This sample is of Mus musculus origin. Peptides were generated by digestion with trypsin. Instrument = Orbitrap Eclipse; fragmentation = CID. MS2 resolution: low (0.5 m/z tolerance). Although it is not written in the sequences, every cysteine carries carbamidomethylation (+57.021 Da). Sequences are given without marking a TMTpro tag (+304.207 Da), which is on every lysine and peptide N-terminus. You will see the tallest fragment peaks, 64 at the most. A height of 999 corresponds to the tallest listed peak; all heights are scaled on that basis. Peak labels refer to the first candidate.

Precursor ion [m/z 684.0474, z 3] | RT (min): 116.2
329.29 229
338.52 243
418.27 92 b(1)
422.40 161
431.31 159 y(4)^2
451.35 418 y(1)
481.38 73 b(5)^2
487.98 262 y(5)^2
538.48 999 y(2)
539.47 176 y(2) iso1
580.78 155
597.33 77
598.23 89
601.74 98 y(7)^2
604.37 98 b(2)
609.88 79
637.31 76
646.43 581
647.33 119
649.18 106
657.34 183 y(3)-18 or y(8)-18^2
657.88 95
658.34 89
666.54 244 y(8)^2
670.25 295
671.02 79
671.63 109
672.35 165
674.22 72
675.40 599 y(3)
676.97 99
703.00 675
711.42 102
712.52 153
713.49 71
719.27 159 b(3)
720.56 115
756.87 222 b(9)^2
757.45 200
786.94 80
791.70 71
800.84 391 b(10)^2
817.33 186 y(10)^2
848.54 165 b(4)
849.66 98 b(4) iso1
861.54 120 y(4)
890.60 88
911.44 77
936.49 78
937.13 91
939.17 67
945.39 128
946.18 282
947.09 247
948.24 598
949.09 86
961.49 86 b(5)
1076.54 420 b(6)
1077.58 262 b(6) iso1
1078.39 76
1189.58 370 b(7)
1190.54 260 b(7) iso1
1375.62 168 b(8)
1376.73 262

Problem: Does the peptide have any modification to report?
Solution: Nope.

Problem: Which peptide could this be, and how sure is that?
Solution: IWDELDLWHSK
Estimated confidence: almost certain, 99%
Runners-up: n/a

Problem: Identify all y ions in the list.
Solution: y1, y2, y3, y4, y5, y7, y8 and y10.

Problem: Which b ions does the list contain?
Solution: b1, b2, b3, b4, b5, b6, b7, b8, b9 and b10.

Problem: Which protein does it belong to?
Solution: Nesprin-2 (Syne2, Q6ZWQ0), residues 3713 to 3723.